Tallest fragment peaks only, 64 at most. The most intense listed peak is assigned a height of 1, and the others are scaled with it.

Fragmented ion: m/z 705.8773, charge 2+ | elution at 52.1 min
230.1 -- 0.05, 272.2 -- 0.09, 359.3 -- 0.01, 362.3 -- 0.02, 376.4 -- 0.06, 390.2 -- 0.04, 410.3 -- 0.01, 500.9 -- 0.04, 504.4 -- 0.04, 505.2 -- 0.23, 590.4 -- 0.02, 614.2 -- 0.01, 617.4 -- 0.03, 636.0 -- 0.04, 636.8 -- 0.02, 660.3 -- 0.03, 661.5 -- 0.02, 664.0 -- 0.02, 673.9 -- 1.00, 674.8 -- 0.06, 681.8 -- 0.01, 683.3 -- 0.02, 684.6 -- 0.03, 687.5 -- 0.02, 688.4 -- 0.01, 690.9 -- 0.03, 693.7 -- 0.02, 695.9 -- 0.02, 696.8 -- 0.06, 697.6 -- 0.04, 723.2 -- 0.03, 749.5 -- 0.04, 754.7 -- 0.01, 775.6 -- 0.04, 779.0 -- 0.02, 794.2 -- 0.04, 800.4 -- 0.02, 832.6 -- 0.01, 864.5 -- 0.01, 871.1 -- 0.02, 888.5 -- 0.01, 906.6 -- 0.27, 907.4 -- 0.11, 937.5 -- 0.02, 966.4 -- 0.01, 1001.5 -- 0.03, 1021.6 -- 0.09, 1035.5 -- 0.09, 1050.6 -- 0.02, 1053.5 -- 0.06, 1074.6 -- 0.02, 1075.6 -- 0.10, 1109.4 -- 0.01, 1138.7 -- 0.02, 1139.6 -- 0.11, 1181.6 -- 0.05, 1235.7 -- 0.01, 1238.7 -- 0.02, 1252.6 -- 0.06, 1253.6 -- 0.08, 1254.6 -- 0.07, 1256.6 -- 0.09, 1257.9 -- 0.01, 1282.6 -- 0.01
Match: (+229.16)-C(+57.02)DMSALQK(+229.16) (very strong, 99%)
Mods: a TMT 6/10/11-plex tag on the N-terminus, carbamidomethylation on C1 and a TMT 6/10/11-plex tag on K8; Chemical formula: C53[13C]8H105N13[15N]2O18S2; Precursor error: -0.9 ppm; Intensity explained: 27%; Backbone bonds with an ion: 7 of 7; Protein match: SWI/SNF-related matrix-associated actin-dependent regulator of chromatin subfamily A member 2 (SMARCA2, P51531); Measured neutral mass: 1409.740 Da
Assigned peaks: a1 at 362.3, y1 at 376.4, b1 at 390.2, y2 at 504.4, b2 at 505.2, y3 at 617.4, precursor-H2O(2+) at 696.8, b4 at 723.2, y5 at 775.6, y6 at 906.6, y7 at 1021.6, b7 at 1035.5

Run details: Biological source: Homo sapiens. The sample: fraction: 5. Proteins were digested with trypsin. Note that the data were acquired on Orbitrap Fusion Lumos with CID fragmentation. Fragment masses are of low resolution, good to about 0.5 m/z.